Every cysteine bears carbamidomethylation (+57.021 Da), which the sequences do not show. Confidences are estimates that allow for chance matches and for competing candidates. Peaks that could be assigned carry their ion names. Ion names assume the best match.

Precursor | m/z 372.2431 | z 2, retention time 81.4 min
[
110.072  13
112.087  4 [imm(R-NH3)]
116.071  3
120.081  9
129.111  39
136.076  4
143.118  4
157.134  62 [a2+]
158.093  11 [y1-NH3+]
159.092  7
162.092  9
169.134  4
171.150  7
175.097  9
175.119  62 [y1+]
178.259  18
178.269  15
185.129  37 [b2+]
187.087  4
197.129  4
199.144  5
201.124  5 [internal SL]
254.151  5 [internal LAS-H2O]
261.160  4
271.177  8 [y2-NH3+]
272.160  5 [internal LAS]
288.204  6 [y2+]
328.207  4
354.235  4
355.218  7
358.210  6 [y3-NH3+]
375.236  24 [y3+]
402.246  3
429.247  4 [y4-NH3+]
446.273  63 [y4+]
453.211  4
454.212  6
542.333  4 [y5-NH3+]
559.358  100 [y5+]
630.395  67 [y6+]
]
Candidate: LALASLR
Confidence: very high, 99%
Mods: none
Precursor mass error: +2.0 ppm
Intensity explained: 71%
Backbone bonds with an ion: 6 of 6
From protein: 3'(2'),5'-bisphosphate nucleotidase CysQ (pssB, Q2K4Z6)
Protein positions: 157-163
Taxon: Rhizobium etli
Stretches of unproven order: none

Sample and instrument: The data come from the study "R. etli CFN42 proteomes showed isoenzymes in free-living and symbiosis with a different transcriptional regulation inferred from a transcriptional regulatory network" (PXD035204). The sample was taken from Rhizobium etli CFN 42. Experimental condition: strain: CFN42; material: free-living cells; setting: free-living culture; time: 6 h growth; medium: minimal medium with ammonium chloride and succinate. Cleavage enzyme: trypsin. Acquired on LTQ with HCD.